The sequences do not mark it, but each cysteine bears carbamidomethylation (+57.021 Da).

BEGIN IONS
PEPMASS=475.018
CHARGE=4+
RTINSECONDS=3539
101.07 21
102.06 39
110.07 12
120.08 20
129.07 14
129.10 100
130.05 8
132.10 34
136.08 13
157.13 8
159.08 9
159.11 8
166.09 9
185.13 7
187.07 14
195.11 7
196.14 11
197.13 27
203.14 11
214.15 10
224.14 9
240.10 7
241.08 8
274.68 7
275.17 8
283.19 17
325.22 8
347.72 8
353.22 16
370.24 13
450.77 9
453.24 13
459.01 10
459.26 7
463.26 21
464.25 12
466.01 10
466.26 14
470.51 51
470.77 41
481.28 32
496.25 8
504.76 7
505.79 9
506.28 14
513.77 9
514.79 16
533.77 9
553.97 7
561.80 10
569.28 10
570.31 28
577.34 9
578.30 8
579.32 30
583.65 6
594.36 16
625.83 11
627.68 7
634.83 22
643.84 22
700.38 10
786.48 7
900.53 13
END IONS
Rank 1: QLKQLEEQNARLKDAL, probability 99%
PTMs: none; Calculated mass: 1896.0429 Da; Bonds covered: 9 of 15; Protein's organism: Homo sapiens
Peak identities:
- 101.07: a1
- 102.06: immonium E
- 132.10: y1
- 159.08: int DA-CO
- 185.13: y2-H2O
- 187.07: int DA
- 203.14: y2
- 214.15: a2
- 224.14: b2-H2O
- 353.22: b3-NH3
- 370.24: b3
- 450.77: y8²⁺
- 470.51: prec-H2O⁴⁺
- 470.77: prec-NH3⁴⁺
- 481.28: b4-NH3
- 505.79: y9-H2O²⁺
- 506.28: y9-NH3²⁺
- 514.79: y9²⁺
- 570.31: y10-H2O²⁺
- 579.32: y10²⁺
- 594.36: b5-NH3
- 634.83: y11-H2O²⁺
- 643.84: y11²⁺
- 700.38: y12²⁺
- 786.48: y7
- 900.53: y8

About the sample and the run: Biological source: Homo sapiens. Sample details: material: prefrontal cortex, sarkosyl-insoluble filament extract; clinical group: FTLD-TDP type C; extract: sarkosyl-insoluble, chymotrypsin digest; fraction: 3. Digested with chymotrypsin. Recorded with HCD fragmentation (instrument: Q Exactive Plus).